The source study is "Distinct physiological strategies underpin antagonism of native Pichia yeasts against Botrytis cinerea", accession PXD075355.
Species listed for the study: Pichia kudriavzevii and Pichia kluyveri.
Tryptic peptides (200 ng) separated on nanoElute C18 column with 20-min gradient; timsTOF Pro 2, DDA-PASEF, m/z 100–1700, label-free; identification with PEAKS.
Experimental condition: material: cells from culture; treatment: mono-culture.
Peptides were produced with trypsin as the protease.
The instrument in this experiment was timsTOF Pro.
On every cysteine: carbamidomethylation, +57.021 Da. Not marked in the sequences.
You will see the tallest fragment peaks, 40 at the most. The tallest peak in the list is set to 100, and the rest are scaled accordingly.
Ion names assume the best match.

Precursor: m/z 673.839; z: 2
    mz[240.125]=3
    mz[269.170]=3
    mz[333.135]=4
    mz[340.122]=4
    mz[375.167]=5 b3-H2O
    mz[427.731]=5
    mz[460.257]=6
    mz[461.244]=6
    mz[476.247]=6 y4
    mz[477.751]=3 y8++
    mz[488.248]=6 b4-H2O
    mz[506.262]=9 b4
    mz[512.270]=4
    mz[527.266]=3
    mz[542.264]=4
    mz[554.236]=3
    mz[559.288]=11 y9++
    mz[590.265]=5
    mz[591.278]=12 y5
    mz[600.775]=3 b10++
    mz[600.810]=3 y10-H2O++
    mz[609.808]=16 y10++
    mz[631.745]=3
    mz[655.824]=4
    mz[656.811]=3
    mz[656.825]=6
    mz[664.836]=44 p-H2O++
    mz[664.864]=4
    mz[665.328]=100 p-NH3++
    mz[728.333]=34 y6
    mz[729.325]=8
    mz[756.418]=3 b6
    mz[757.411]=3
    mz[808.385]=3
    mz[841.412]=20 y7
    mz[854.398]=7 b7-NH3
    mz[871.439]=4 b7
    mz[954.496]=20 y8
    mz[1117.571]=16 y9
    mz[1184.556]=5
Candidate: QTYLLHDSNQK
Est. probability: 99%
Mods: none | Chemical formula: C58H91N17O20 | Monoisotopic mass: 1345.6626 Da | Share of listed intensity explained: 78% | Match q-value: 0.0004 | Neutral mass: 1345.663 Da | Residues the ladder does not order: S8-Q10